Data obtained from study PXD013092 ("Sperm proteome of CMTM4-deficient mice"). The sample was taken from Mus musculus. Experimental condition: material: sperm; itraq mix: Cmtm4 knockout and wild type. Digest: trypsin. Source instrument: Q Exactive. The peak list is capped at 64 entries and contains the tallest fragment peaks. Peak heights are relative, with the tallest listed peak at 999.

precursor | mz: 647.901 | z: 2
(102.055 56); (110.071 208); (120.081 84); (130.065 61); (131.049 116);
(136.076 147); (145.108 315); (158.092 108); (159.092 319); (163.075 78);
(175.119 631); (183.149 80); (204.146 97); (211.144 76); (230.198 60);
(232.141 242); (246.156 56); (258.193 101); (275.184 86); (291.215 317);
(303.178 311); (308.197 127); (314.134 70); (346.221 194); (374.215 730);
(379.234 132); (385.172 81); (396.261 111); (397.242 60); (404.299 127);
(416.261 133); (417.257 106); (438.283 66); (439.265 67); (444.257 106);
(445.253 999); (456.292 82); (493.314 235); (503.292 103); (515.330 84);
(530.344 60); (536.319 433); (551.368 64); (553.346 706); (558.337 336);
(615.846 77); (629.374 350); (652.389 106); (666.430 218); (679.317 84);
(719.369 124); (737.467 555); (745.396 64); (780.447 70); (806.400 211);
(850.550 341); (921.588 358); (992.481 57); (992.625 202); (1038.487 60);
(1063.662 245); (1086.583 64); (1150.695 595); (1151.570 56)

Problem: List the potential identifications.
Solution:
- (itraq4)-SAAAIALPPIAR 99%

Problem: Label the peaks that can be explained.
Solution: {"145.108": "cleaved tag", "158.092": "y1-NH3", "175.119": "y1", "183.149": "int. LP-CO", "204.146": "a1", "211.144": "int. LP", "232.141": "b1", "246.156": "y2", "275.184": "a2", "303.178": "b2", "308.197": "int. LPP", "346.221": "a3", "374.215": "b3", "379.234": "int. ALPP", "417.257": "a4", "438.283": "y4-H2O", "439.265": "y4-NH3", "445.253": "b4", "456.292": "y4", "530.344": "a5", "536.319": "y5-NH3", "553.346": "y5", "558.337": "b5", "629.374": "b6", "666.430": "y6", "737.467": "y7", "850.550": "y8", "921.588": "y9", "992.625": "y10", "1063.662": "y11"}

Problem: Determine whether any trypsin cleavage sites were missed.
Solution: Zero.

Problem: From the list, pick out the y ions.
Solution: y1, y2, y4, y5, y6, y7, y8, y9, y10 and y11.

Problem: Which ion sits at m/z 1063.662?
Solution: Assignment for m/z 1063.662: y11, i.e. the last 11 residues (AAAIALPPIAR), charge 1+.